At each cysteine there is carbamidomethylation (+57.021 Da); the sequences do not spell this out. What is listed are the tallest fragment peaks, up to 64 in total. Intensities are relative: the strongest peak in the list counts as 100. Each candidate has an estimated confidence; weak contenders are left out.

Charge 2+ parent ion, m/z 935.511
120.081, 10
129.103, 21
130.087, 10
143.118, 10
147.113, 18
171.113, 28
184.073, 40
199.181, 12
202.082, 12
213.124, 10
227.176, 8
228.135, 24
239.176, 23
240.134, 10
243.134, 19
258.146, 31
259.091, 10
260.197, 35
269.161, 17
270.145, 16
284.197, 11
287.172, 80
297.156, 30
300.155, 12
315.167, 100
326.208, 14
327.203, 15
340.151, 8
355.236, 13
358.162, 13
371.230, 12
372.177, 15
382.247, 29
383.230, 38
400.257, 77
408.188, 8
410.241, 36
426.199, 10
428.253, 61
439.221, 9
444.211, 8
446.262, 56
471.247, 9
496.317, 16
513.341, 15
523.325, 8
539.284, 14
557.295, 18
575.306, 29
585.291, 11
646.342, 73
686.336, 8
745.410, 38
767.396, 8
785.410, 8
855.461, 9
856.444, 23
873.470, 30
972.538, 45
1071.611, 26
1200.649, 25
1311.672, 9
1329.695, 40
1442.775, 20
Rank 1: IGSGLIEEVVQVAEGELK
Probability correct: 99%
Mods: none
Molecular formula: C82H140N20O29
Monoisotopic mass: 1869.0095 Da
Explained intensity: 81%
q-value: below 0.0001
Precursor neutral mass: 1869.007 Da
Stretches of unproven order: I1-G2, G15-E16
Ions assigned: y1 +K at 147.113, y2 +L at 260.197, y4 +GE at 446.262, y5 +E at 575.306, y6 +A at 646.342, y7 +V at 745.410, y8 +Q at 873.470, y9 +V at 972.538, y10 +V at 1071.611, y11 +E at 1200.649, y12 +E at 1329.695, y13 +I at 1442.775, b2 +IG at 171.113, b3 +S at 258.146, b4 +G at 315.167, b5 +L at 428.253, y1-H2O at 129.103, y1-NH3 at 130.087, y3-H2O at 371.230, y5-H2O at 557.295, y8-H2O at 855.461, y8-NH3 at 856.444, y12-H2O at 1311.672, b3-H2O at 240.134, b4-H2O at 297.156, b5-H2O at 410.241, b6-H2O at 523.325, a2 at 143.118, a4 at 287.172, a5 at 400.257, int. GSG-H2O at 184.073, int. LI-CO at 199.181, int. GSG at 202.082, int. LI at 227.176, int. VQ at 228.135, int. IE at 243.134, int. EE at 259.091, int. GLI at 284.197, int. VAE at 300.155, int. VVQ at 327.203, int. EEV-H2O at 340.151, int. EEV at 358.162, int. IEE at 372.177, int. IEEV at 471.247

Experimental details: The biological source of the sample is Neurospora crassa. Experimental condition: strain: FGSC 2489; genotype: wild type; medium: Vogel's salts, pre-grown on 2% sucrose; treatment: cellobiose; dose: 0.5%; time: 2 minute. The peptides result from digestion with trypsin. The instrument used was Q Exactive.